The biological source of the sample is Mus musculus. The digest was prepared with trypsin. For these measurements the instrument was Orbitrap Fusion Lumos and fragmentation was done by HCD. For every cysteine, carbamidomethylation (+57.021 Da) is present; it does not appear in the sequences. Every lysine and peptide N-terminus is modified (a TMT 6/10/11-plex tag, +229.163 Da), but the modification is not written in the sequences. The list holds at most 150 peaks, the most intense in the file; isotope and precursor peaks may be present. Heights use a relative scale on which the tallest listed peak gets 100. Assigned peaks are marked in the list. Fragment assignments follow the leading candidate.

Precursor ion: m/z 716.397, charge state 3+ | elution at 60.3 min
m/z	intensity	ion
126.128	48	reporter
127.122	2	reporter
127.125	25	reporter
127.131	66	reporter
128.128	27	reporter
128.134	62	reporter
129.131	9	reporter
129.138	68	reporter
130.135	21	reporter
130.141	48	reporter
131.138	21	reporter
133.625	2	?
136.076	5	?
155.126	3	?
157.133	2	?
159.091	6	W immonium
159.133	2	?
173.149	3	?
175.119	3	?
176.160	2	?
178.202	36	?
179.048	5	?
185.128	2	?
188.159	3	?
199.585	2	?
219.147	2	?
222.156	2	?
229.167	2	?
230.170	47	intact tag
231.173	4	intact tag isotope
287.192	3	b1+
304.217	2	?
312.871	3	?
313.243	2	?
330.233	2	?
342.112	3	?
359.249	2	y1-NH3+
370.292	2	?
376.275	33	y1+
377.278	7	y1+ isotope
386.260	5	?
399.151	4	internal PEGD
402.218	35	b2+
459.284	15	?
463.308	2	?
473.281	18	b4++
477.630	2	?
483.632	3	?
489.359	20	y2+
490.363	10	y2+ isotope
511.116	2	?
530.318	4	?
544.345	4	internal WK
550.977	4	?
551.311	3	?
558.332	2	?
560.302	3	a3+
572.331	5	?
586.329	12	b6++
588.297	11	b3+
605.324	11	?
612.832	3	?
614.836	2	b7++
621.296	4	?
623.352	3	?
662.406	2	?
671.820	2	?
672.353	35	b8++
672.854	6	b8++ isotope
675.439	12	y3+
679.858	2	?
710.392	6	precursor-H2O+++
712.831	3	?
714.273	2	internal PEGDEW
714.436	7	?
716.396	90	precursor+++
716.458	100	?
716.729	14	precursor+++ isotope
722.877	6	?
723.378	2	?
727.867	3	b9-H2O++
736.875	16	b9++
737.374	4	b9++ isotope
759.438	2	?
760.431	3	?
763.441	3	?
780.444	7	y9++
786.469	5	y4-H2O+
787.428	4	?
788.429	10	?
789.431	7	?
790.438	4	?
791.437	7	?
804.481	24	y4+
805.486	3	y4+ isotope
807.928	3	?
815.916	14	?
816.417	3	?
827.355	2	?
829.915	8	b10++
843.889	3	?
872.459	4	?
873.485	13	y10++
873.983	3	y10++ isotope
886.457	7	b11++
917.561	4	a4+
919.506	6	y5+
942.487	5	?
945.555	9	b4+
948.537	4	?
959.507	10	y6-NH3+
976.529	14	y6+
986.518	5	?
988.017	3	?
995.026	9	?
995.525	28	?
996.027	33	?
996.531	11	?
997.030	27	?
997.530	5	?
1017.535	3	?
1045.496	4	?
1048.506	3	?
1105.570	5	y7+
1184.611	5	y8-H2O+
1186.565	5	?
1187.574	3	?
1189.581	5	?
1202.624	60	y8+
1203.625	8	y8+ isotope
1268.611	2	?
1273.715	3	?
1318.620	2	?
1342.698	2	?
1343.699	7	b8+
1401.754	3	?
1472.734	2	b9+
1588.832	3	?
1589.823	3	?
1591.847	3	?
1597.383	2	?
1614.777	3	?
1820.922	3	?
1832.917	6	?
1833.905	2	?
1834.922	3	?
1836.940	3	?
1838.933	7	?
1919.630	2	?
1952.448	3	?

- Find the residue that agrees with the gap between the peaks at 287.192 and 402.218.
  The two peaks differ by 115.026; this matches aspartate (D), residue mass 115.027.

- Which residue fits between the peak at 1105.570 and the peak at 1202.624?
  The residue matching the gap of 97.054 is proline (P), residue mass 97.053.

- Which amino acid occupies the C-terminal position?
  Lysine (K)

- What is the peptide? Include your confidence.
  1) GDWKPEGDEWLK (confidence 99%)

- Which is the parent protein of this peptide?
  Trimeric intracellular cation channel type B (Tmem38b, Q9DAV9), residues 167 to 178.